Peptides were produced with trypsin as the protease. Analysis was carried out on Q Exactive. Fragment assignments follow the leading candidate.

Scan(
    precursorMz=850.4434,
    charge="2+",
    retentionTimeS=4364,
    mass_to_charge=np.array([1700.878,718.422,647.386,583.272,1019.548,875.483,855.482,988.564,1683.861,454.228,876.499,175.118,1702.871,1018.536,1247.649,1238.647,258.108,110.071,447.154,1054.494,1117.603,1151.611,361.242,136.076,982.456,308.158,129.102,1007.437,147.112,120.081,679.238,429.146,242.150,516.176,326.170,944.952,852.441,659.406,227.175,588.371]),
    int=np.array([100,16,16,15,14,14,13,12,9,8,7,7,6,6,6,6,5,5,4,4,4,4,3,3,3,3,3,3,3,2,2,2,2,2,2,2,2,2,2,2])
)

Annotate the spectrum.
175.118 -> y1 +R | 647.386 -> y5 | 718.422 -> y6 +A | 855.482 -> y7 +H | 1018.536 -> y8 +Y | 1117.603 -> y9 +V | 326.170 -> b3 +[Gln->pyro-Glu]-QTL | 454.228 -> b4 +Q | 583.272 -> b5 +E | 982.456 -> b8 +VYH | 308.158 -> b3-H2O | 110.071 -> Imm-H | 136.076 -> Imm-Y

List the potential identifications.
{"[Gln->pyro-Glu]-QTLQEVYHAPYLVR": "99%"}

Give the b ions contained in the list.
b3, b4, b5 and b8.

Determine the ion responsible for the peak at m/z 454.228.
Peak m/z 454.228 -> b4: the first 4 residues (QTLQ), charge 1+.

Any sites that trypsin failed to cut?
Missed cleavages: none.